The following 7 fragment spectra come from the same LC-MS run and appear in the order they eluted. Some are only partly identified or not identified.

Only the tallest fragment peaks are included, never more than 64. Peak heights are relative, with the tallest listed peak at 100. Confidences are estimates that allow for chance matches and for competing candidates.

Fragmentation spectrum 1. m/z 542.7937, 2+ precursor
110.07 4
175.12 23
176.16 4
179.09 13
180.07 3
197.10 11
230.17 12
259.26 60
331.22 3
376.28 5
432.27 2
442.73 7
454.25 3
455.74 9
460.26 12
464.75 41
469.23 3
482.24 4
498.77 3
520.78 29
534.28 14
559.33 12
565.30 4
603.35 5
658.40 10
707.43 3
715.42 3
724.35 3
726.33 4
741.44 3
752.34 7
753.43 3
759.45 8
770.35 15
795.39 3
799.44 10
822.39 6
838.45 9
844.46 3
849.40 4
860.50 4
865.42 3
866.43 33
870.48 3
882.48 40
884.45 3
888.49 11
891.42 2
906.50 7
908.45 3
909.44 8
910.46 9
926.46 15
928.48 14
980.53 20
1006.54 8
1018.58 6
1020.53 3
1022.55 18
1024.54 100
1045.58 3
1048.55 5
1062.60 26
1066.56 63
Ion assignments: y1 at 175.12; b1 at 331.22; b2 at 460.26; b3 at 559.33; b4 at 658.40; b5 at 759.45; b5-H2O at 741.44; a2 at 432.27; p-NH3^2+ at 534.28; whole tag at 230.17
Best match: (+229.16)-TEVVTER plus a sodium ion in place of a proton (+21.982 Da), site not determined
Chance of being right: 0.40
Observed mass: 1083.573 Da

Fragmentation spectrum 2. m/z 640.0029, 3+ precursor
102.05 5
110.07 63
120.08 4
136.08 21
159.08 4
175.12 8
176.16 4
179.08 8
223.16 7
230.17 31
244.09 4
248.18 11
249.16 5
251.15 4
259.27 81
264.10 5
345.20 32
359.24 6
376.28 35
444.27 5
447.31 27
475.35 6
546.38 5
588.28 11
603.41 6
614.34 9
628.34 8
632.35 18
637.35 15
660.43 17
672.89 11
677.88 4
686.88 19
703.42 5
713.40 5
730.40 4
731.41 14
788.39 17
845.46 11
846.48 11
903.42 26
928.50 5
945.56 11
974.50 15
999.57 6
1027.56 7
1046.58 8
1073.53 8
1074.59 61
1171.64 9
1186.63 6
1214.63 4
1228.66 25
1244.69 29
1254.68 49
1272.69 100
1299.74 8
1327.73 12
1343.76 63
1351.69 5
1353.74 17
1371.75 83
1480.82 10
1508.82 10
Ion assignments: b1 at 345.20; b4 at 588.28; b6 at 1074.59; b7 at 1171.64; b8 at 1272.69; b9 at 1371.75; b10 at 1508.82; b8-H2O at 1254.68; b9-H2O at 1353.74; a8 at 1244.69; a9 at 1343.76; a10 at 1480.82; internal-HI-CO at 223.16; internal-AGD at 244.09; internal-HI at 251.15; immonium E at 102.05; immonium H at 110.07; immonium Y at 136.08; whole tag at 230.17
Best match: (+229.16)-N(+0.98)AGDK(+229.16)EPTVHIYD
Chance of being right: 0.95
From protein: Uncharacterized lipoprotein YerH (yerH, O34629)
Observed mass: 1916.987 Da

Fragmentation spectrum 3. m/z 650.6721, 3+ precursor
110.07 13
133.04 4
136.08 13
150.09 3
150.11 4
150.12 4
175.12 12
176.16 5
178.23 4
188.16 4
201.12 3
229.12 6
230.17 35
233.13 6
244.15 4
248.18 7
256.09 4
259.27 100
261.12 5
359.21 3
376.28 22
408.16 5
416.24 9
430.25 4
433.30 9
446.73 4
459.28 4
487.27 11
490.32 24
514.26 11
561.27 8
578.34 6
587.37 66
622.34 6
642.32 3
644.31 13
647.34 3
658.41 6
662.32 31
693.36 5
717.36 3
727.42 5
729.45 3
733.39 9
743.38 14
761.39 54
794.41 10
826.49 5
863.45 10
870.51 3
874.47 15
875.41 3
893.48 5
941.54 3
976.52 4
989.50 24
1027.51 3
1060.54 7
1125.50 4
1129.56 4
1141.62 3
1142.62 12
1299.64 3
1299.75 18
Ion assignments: y1 at 376.28; y2 at 433.30; y3 at 490.32; y4 at 587.37; y5 at 658.41; y6 at 729.45; b3 at 561.27; b4 at 662.32; b5 at 761.39; b6 at 874.47; b7 at 989.50; b8 at 1060.54; b4-H2O at 644.31; b5-H2O at 743.38; a5 at 733.39; internal-TV at 201.12; internal-LD at 229.12; immonium C(cam) at 133.04; whole tag at 230.17
Best match: (+229.16)-SDETVLDAC(+57.02)AAPGGK(+229.16) picked at isotope +1
Chance of being right: 0.99
From protein: Probable ribosomal RNA small subunit methyltransferase B (rsmB, P94464)
Observed mass: 1948.994 Da (M+1 peak)

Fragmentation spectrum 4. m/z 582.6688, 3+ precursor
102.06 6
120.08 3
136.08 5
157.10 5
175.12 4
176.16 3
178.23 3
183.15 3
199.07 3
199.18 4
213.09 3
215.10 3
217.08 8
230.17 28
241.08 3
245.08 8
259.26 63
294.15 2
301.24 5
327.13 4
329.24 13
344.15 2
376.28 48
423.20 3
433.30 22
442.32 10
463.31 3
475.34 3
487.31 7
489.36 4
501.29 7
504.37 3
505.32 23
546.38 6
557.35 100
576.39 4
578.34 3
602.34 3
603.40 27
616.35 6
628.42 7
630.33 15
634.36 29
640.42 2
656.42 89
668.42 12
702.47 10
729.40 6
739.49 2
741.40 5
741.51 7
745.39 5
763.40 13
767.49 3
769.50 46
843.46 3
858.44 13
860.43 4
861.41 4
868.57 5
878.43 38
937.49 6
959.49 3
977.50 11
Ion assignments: y1 at 376.28; y2 at 505.32; y3 at 634.36; y4 at 763.40; y5 at 878.43; y6 at 977.50; b1 at 329.24; b2 at 442.32; b3 at 557.35; b4 at 656.42; b5 at 769.50; b6 at 868.57; y2-H2O at 487.31; y3-H2O at 616.35; y4-H2O at 745.39; y5-NH3 at 861.41; y6-H2O at 959.49; a1 at 301.24; a4 at 628.42; a5 at 741.51; internal-DV at 215.10; internal-N(+0.98)E-CO at 217.08; internal-N(+0.98)E at 245.08; internal-VN(+0.98)E at 344.15; immonium E at 102.06; whole tag at 230.17
Best match: (+229.16)-VLDVIVN(+0.98)EEEK(+229.16)
Chance of being right: 0.99
From protein: Transcription termination/antitermination protein NusA (nusA, P32727)
Observed mass: 1744.985 Da

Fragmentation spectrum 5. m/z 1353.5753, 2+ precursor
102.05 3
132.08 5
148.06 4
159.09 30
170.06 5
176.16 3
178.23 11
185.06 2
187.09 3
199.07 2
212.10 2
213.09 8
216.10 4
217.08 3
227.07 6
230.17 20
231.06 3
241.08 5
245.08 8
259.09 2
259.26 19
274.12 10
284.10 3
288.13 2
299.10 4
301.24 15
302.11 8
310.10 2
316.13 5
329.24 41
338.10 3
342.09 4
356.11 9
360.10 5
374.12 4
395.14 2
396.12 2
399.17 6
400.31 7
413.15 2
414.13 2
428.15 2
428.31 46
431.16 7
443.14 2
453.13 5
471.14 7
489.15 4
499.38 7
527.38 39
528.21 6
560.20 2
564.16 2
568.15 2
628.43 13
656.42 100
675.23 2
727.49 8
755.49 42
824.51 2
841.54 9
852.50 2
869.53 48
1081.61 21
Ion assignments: y1 at 148.06; b1 at 329.24; b2 at 428.31; b3 at 527.38; b4 at 656.42; b5 at 755.49; b6 at 869.53; b8 at 1081.61; y2-H2O at 245.08; y3-H2O at 374.12; y4-H2O at 560.20; y5-H2O at 675.23; b6-NH3 at 852.50; a1 at 301.24; a2 at 400.31; a3 at 499.38; a4 at 628.43; a5 at 727.49; a6 at 841.54; internal-NP at 212.10; internal-PD at 213.09; internal-DD at 231.06; internal-EE-H2O at 241.08; internal-EE at 259.09; internal-DW-CO at 274.12; internal-WE-CO at 288.13; internal-DW at 302.11; internal-WE at 316.13; internal-EDD-H2O at 342.09; internal-EDD at 360.10; internal-PDW at 399.17; internal-DWE-H2O at 413.15; internal-DWE at 431.16; internal-EEDD at 489.15; internal-PDWE at 528.21; immonium E at 102.05; immonium W at 159.09; whole tag at 230.17
Best match: (+229.16)-VVVEVNPDWEEDDEEDWEDE
Chance of being right: 0.90
From protein: Spore coat protein E (cotE, P14016)
Observed mass: 2705.136 Da
Cleavage: one end was not made by the enzyme

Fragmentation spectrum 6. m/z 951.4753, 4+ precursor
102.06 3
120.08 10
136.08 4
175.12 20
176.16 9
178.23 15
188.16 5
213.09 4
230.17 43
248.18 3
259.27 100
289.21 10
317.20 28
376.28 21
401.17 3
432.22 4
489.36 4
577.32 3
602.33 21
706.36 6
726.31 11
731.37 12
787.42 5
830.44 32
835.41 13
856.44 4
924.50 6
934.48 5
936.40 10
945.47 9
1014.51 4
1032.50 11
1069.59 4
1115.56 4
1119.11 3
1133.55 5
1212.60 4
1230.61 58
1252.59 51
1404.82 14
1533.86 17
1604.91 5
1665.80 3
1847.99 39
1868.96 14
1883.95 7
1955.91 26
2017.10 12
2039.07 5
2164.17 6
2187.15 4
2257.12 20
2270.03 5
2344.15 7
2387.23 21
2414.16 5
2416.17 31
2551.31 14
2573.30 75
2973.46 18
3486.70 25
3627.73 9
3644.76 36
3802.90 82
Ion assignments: y1 at 175.12; y3 at 317.20; y4 at 432.22; y6 at 602.33; y7 at 731.37; y8 at 830.44; y9 at 945.47; y10 at 1032.50; y11 at 1133.55; y12 at 1230.61; y19 at 1955.91; y22 at 2270.03; b3 at 577.32; b4 at 706.36; b5 at 835.41; b6 at 934.48; b8 at 1404.82; b9 at 1533.86; b10 at 1604.91; b12 at 1847.99; b12^2+ at 924.50; b17 at 2387.23; b19 at 2573.30; b23 at 2973.46; b28 at 3486.70; y12-H2O at 1212.60; a1 at 289.21; p at 3802.90; internal-DP at 213.09; internal-DPTS at 401.17; immonium E at 102.06; immonium F at 120.08; immonium Y at 136.08; whole tag at 230.17
Best match: (+229.16)-SPYEEVLK(+229.16)EAQDLGFAEADPTSDVEGLDAAR, carrying a sodium ion in place of a proton (+21.982 Da) at an undetermined site
Chance of being right: 0.90
From protein: Homoserine dehydrogenase (hom, P19582)
Observed mass: 3801.872 Da

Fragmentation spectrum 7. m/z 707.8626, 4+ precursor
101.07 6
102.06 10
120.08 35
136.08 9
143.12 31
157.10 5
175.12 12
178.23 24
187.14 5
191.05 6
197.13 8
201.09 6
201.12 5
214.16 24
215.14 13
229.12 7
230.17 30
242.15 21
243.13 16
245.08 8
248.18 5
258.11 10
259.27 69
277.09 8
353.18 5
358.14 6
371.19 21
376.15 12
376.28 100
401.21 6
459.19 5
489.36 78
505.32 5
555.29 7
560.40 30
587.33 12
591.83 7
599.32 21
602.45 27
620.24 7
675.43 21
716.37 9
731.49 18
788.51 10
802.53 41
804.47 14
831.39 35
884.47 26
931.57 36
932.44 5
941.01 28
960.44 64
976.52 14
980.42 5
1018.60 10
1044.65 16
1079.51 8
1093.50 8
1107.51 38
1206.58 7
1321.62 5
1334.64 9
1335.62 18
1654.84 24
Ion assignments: y1 at 376.28; y2 at 489.36; y3 at 560.40; y4 at 675.43; y5 at 804.47; y7 at 1018.60; b3 at 587.33; b4 at 716.37; b5 at 831.39; b6 at 960.44; b7 at 1107.51; b8 at 1206.58; b9 at 1335.62; a6 at 932.44; a7 at 1079.51; internal-EVM(+15.99)-H2O at 358.14; internal-EVM(+15.99) at 376.15; immonium E at 102.06; immonium F at 120.08; whole tag at 230.17
Best match: (+229.16)-ELDEDEFVEVM(+15.99)EVTLEDALK(+229.16) picked at isotope +1
Chance of being right: 0.99
From protein: ADP-ribose pyrophosphatase (nudF, P54570)
Observed mass: 2827.421 Da (M+1 peak)

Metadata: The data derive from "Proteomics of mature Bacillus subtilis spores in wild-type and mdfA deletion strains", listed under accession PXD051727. The origin of the sample is Bacillus subtilis PY79. The proteins were cleaved with trypsin. Measured on Orbitrap Fusion.